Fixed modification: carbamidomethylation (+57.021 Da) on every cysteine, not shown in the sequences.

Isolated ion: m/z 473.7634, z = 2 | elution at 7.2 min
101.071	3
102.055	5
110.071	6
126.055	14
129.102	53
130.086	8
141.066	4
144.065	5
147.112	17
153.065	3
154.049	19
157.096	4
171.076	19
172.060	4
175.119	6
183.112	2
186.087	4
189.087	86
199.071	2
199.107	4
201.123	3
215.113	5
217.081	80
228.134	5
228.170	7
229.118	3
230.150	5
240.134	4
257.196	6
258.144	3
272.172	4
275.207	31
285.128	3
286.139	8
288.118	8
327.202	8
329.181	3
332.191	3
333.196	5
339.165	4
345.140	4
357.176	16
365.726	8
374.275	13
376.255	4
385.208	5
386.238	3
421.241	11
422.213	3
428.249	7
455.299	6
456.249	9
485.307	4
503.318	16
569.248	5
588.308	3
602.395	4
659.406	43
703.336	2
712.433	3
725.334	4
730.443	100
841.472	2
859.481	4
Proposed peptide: SEAGVEVKK
Assignment confidence: 0.99
Formula: C40H71N11O15 | Theoretical neutral mass: 945.5131 Da | Matched intensity: 75% | From protein: Titin (TTN, Q8WZ42) | Position in protein: 892-900 | Species: Homo sapiens | Observed mass: 945.512 Da
Peak annotations:
101.071	3 (unknown)
102.055	5 (imm(E))
110.071	6 (unknown)
126.055	14 (unknown)
129.102	53 (y1-H2O)
130.086	8 (y1-NH3)
141.066	4 (unknown)
144.065	5 (unknown)
147.112	17 (y1)
153.065	3 (unknown)
154.049	19 (unknown)
157.096	4 (internal GV)
171.076	19 (unknown)
172.060	4 (unknown)
175.119	6 (unknown)
183.112	2 (unknown)
186.087	4 (unknown)
189.087	86 (a2)
199.071	2 (b2-H2O)
199.107	4 (unknown)
201.123	3 (internal VE-CO)
215.113	5 (unknown)
217.081	80 (b2)
228.134	5 (internal AGV)
228.170	7 (internal VK)
229.118	3 (internal VE)
230.150	5 (unknown)
240.134	4 (unknown)
257.196	6 (y2-H2O)
258.144	3 (unknown)
272.172	4 (unknown)
275.207	31 (y2)
285.128	3 (unknown)
286.139	8 (internal GVE)
288.118	8 (b3)
327.202	8 (unknown)
329.181	3 (unknown)
332.191	3 (unknown)
333.196	5 (unknown)
339.165	4 (unknown)
345.140	4 (b4)
357.176	16 (internal EAGV)
365.726	8 (y7++)
374.275	13 (y3)
376.255	4 (unknown)
385.208	5 (internal GVEV)
386.238	3 (unknown)
421.241	11 (y8-H2O++)
422.213	3 (unknown)
428.249	7 (unknown)
455.299	6 (unknown)
456.249	9 (unknown)
485.307	4 (y4-H2O)
503.318	16 (y4)
569.248	5 (unknown)
588.308	3 (unknown)
602.395	4 (unknown)
659.406	43 (y6)
703.336	2 (unknown)
712.433	3 (y7-H2O)
725.334	4 (unknown)
730.443	100 (y7)
841.472	2 (y8-H2O)
859.481	4 (y8)

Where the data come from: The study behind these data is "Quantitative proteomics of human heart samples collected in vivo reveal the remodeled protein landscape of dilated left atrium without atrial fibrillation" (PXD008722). In terms of species, the sample is from Homo sapiens. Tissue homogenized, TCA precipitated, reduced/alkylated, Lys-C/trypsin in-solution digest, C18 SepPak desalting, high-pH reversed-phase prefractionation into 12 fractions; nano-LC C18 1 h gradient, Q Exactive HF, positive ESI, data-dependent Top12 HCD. The sample: material: right atrium biopsy; clinical group: mitral valve regurgitation; fraction: 2. The protease used was trypsin. Fragmentation was carried out by HCD.